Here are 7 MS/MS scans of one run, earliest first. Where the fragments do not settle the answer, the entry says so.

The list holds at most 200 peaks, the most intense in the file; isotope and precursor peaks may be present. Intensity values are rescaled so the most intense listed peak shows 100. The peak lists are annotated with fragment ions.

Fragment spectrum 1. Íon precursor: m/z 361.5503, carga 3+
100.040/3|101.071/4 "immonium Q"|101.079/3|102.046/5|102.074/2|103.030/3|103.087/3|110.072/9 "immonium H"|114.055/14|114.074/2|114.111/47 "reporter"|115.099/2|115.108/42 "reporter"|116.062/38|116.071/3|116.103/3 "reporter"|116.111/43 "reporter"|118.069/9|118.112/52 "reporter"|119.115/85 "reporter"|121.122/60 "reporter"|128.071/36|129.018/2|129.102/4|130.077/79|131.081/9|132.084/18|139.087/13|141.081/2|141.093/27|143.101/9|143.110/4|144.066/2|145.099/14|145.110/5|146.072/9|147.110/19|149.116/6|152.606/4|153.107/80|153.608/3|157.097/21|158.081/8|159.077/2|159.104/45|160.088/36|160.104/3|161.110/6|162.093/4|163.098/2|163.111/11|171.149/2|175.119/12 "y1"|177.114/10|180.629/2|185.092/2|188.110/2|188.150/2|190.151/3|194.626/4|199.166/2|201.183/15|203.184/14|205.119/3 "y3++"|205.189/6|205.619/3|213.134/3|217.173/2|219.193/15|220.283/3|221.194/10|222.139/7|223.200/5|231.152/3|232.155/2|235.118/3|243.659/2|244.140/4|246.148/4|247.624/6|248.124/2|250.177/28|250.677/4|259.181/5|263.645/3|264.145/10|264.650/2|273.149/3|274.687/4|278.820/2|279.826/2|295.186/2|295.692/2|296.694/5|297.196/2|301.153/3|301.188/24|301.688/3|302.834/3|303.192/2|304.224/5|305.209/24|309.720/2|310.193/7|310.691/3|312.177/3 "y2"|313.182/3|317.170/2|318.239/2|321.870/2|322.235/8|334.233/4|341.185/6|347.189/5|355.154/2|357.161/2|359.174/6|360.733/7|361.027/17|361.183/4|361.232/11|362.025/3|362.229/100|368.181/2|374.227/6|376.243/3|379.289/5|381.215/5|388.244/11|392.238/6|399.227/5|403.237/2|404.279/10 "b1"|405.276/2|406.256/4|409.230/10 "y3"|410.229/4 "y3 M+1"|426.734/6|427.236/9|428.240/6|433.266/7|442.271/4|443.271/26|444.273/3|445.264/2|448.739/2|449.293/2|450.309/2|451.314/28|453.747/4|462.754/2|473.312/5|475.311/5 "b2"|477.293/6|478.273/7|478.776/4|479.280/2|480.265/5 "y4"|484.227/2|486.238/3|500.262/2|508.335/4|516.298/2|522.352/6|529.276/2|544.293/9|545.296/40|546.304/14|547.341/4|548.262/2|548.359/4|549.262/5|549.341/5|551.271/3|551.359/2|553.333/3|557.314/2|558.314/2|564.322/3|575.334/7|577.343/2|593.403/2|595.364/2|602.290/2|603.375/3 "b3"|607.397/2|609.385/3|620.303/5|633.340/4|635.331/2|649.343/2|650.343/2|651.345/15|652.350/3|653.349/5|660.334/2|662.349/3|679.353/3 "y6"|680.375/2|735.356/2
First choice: [+304.2054]-VAQAPHR
Assignment confidence: 60%

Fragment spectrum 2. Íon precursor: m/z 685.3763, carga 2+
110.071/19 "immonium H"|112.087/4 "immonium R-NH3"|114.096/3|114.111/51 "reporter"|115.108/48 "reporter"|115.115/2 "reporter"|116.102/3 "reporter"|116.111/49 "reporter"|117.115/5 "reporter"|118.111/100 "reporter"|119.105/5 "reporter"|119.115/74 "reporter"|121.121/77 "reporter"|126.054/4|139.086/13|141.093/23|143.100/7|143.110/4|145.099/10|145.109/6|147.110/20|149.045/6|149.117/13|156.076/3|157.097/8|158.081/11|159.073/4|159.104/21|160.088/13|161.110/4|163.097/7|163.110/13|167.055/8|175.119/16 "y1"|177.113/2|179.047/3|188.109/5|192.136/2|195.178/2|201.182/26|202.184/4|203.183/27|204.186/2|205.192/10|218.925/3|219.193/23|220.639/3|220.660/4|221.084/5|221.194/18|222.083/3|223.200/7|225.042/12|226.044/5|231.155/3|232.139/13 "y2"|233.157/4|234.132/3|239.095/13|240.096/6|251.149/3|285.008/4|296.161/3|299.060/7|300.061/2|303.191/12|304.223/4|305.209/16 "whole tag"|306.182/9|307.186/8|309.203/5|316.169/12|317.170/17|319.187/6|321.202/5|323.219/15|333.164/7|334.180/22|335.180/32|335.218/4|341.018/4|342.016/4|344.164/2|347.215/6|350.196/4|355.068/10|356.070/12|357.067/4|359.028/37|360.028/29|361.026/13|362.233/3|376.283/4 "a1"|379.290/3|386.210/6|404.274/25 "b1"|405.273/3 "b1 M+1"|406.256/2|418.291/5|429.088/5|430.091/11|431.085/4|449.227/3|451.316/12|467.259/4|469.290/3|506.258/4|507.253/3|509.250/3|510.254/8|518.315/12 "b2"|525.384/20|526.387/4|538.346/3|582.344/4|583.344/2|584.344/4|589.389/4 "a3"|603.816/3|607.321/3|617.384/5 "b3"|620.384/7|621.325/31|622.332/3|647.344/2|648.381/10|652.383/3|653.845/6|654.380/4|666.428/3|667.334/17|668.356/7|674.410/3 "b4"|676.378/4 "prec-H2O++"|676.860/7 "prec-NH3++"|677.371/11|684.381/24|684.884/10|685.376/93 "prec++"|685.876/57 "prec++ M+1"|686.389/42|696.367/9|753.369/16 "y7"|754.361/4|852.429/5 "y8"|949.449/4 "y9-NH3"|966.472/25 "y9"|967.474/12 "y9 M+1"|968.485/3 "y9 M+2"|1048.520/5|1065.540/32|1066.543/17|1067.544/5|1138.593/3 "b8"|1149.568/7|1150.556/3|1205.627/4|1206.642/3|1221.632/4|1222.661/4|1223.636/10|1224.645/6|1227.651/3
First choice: [+304.2054]-VNVGPTHEGR
Assignment confidence: 50%

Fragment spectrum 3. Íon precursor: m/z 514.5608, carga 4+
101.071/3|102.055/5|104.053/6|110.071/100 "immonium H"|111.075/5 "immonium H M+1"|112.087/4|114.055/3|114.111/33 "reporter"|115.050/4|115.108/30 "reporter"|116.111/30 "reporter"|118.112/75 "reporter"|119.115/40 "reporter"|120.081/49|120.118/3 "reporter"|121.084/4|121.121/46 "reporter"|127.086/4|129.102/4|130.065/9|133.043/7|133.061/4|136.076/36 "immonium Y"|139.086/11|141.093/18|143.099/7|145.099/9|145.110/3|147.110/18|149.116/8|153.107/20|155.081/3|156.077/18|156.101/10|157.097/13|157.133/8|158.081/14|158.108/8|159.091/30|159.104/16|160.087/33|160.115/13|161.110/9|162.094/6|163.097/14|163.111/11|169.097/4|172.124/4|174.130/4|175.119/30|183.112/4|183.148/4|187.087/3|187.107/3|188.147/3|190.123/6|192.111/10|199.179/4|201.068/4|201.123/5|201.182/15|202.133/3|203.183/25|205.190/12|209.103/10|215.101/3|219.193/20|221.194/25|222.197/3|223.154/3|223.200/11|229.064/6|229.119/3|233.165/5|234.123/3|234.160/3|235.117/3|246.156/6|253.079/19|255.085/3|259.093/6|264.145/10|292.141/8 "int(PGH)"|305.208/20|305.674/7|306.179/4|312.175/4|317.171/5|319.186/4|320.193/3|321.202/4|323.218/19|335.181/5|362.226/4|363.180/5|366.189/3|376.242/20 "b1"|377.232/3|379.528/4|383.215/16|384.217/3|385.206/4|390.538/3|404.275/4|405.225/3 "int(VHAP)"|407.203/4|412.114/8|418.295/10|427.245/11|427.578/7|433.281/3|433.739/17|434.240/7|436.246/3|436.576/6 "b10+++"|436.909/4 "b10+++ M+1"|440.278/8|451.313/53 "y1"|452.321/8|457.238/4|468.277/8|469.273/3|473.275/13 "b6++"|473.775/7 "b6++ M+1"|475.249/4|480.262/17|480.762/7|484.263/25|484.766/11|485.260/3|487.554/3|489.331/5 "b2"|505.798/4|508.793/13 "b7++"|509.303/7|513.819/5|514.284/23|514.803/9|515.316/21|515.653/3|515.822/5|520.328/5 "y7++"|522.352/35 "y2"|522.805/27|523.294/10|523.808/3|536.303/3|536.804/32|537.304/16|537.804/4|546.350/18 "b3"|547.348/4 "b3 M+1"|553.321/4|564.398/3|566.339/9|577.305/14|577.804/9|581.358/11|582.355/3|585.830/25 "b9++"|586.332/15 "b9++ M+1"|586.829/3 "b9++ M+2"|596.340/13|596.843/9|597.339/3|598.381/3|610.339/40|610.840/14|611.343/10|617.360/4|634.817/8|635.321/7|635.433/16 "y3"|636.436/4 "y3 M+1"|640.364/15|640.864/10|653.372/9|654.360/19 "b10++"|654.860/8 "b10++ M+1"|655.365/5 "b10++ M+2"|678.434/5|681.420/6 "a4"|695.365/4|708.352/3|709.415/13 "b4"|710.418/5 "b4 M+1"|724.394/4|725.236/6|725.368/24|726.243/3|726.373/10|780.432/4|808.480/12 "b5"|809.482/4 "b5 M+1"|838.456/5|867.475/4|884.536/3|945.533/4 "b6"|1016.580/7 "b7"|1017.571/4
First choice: [+304.2054]-AIGYVHAPGHIIAK[+304.2054]
Assignment confidence: 99%
Elemental formula: C82[13C]14H155N25[15N]2O22
Calculated mass: 2054.2250 Da
Precursor mass error: -5.3 ppm
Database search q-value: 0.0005

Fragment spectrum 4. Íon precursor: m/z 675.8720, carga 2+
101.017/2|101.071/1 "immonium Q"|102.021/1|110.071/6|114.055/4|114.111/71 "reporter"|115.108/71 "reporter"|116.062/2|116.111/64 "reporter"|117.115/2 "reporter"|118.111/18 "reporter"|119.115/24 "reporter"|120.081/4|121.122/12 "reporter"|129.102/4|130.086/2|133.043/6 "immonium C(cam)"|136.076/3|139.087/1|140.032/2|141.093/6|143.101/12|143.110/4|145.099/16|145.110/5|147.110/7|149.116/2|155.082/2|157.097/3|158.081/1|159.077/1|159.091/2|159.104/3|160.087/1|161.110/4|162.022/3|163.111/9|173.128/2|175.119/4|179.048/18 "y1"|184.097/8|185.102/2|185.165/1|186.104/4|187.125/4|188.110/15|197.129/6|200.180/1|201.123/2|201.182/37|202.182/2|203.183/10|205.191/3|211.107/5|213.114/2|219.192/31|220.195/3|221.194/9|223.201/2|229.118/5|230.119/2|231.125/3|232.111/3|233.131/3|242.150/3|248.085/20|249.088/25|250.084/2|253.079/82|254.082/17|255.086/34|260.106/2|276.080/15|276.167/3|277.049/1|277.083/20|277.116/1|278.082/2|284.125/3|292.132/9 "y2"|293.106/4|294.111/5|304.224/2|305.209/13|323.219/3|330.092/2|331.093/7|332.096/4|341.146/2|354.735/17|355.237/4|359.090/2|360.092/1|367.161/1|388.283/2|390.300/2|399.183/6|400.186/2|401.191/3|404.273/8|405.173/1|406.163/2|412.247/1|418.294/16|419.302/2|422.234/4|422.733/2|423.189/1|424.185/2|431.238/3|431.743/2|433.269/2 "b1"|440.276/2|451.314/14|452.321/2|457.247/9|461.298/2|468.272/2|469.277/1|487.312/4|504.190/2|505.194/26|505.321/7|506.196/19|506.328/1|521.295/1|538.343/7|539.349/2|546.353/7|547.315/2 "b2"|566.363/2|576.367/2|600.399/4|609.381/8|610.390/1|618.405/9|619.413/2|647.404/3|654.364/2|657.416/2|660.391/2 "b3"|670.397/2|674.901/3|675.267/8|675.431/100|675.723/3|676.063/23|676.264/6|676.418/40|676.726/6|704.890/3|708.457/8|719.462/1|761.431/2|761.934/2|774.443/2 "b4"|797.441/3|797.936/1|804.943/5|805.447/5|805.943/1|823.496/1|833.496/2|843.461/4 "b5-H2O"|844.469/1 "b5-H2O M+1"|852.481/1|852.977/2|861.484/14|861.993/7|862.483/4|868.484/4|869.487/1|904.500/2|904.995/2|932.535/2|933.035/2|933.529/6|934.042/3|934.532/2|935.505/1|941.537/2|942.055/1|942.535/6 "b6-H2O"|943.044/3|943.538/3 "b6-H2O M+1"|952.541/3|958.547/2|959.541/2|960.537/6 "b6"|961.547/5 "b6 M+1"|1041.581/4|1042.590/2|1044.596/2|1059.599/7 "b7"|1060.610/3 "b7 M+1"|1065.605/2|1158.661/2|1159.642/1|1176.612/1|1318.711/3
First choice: [+304.2054]-QNLNSVVIC[+57.0215]
Assignment confidence: 75%

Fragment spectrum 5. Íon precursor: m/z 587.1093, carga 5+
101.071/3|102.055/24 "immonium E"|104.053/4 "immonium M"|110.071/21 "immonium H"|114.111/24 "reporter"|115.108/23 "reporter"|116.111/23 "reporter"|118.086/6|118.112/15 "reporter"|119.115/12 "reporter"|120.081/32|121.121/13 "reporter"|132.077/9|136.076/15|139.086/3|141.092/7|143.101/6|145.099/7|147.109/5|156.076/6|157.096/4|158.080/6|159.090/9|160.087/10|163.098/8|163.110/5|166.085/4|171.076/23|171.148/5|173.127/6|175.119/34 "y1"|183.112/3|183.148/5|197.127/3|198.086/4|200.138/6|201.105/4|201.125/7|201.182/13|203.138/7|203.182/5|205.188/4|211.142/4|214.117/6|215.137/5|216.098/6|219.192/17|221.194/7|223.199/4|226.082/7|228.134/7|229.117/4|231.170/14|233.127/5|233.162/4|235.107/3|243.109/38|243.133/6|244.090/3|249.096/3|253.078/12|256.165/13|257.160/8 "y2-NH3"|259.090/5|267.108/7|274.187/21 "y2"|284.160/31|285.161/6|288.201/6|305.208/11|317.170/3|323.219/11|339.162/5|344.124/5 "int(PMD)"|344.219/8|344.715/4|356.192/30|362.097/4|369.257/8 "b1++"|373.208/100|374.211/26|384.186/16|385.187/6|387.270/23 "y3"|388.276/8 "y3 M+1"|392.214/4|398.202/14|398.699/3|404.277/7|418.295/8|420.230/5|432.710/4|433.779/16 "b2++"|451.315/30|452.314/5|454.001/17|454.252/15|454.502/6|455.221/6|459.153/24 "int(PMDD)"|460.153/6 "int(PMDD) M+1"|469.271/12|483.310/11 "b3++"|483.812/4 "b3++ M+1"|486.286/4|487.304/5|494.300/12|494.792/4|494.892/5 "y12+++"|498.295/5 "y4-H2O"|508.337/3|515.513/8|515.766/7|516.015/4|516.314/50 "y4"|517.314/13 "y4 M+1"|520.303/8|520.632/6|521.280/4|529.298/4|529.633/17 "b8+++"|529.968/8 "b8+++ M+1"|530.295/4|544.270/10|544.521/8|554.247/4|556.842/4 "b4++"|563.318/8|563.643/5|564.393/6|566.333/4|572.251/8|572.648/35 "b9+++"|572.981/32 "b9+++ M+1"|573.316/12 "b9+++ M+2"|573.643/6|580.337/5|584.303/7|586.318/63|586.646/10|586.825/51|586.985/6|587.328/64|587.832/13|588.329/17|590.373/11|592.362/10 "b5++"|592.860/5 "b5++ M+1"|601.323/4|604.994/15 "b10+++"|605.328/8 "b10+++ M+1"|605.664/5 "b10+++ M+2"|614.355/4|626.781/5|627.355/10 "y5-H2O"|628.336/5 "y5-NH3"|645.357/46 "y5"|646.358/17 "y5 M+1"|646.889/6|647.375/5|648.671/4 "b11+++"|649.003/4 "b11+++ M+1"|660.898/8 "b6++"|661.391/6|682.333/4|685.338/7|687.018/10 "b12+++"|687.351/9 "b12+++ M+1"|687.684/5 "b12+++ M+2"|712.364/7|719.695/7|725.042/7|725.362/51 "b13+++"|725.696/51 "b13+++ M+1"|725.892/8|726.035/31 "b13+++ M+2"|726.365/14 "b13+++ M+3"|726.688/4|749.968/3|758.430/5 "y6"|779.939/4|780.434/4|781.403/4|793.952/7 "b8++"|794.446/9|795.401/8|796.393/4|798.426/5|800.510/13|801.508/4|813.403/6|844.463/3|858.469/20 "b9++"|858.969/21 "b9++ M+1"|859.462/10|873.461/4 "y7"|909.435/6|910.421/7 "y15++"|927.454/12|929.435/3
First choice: [+304.2054]-K[+304.2054]EVFAHEHEPMDDLEEIVR
Assignment confidence: 99%
Elemental formula: C115[13C]14H203N33[15N]2O40S
Calculated mass: 2930.5058 Da
Precursor mass error: +1.5 ppm
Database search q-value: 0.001

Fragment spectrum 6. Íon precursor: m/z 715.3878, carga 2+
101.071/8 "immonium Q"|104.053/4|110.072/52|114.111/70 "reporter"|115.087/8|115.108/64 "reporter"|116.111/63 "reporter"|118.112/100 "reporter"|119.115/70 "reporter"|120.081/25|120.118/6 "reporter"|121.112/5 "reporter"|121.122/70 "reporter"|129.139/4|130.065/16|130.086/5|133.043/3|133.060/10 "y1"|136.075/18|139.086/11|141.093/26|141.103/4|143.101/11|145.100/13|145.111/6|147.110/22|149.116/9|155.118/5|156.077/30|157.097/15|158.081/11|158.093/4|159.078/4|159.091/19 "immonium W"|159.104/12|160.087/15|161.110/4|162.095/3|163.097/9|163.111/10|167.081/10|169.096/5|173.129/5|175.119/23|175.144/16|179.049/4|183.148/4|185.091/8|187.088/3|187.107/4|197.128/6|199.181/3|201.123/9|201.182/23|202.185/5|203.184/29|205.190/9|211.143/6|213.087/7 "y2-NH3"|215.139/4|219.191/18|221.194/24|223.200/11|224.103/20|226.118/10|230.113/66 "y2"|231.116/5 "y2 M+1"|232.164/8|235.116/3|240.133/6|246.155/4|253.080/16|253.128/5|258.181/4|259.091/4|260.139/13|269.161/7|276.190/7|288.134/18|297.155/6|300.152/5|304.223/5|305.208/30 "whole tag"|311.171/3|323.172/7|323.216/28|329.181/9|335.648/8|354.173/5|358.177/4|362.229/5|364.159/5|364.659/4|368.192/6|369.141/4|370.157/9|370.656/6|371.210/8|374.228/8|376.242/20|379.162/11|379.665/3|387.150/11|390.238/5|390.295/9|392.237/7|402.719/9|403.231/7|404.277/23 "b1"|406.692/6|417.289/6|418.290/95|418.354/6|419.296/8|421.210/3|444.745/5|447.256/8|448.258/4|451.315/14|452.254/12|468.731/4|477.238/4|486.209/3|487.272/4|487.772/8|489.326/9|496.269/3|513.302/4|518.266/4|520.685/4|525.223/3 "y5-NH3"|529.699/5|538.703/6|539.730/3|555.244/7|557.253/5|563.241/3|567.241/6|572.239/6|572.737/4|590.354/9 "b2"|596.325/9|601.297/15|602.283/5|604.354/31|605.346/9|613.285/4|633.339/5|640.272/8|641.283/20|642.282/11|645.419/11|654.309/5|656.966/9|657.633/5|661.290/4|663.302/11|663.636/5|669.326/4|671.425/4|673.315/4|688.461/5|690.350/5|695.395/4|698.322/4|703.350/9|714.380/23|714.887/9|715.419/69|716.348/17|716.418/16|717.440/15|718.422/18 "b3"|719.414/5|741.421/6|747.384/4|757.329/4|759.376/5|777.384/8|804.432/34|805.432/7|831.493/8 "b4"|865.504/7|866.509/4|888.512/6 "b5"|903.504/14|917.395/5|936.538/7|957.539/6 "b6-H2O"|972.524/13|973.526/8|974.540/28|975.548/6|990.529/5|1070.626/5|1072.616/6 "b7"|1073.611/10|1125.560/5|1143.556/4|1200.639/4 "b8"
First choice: [+304.2054]-VWQLGSPQPN
Assignment confidence: 75%

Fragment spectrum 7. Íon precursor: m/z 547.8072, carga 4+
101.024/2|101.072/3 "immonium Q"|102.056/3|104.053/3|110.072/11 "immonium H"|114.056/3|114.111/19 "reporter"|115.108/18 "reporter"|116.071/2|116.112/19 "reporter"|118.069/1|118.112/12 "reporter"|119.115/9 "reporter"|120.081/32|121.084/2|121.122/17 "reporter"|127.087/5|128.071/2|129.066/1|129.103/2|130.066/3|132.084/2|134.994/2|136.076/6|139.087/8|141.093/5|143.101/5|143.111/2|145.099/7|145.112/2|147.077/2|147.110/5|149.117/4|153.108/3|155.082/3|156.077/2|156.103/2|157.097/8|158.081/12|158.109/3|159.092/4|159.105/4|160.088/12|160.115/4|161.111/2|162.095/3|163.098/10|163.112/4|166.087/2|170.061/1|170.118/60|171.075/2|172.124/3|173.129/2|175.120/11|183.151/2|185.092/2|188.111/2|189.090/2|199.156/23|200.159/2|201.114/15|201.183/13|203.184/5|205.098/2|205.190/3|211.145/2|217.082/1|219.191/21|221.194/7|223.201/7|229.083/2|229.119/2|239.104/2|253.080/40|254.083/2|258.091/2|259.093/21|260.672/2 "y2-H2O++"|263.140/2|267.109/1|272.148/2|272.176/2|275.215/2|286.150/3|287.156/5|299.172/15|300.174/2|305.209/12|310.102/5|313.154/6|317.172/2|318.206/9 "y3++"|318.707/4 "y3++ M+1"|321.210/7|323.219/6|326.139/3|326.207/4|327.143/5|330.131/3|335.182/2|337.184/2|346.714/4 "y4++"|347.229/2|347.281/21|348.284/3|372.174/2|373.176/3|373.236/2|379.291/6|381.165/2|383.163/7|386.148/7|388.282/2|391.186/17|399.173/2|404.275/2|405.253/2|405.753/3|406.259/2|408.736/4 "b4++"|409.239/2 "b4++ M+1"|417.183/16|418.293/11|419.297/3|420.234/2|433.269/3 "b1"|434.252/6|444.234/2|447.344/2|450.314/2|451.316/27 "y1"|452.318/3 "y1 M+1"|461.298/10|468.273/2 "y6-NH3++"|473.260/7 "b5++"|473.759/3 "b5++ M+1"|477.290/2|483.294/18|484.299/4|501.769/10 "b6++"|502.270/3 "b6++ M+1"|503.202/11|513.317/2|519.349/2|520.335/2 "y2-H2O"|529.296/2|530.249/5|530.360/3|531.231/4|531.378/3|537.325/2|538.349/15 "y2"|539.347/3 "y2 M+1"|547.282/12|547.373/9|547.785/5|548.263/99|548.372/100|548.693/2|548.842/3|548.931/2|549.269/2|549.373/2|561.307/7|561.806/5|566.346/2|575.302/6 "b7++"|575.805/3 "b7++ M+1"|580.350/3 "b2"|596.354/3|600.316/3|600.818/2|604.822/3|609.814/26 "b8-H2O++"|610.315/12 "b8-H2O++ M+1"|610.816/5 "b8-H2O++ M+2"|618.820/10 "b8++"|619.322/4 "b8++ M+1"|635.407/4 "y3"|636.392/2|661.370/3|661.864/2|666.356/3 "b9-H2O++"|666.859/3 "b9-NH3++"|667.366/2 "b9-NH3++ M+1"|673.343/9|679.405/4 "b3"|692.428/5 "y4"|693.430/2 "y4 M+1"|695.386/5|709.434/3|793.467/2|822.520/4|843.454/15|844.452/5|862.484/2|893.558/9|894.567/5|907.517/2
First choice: [+304.2054]-QFVHQ[+0.9840]GFSIFGPSK[+304.2054]
Assignment confidence: 95%
Elemental formula: C89[13C]14H154N24[15N]2O26
Calculated mass: 2187.1938 Da
Precursor mass error: +2.7 ppm
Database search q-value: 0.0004

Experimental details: organism=Penaeus vannamei. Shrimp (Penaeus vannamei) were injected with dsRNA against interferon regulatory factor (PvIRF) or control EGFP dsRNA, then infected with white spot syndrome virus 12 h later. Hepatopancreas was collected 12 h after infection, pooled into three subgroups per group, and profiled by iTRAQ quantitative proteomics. The sample: material: hepatopancreas; treatment: white spot syndrome virus infection; time: 12 h post infection. Digestion protease: trypsin. Spectrometer: Q Exactive HF.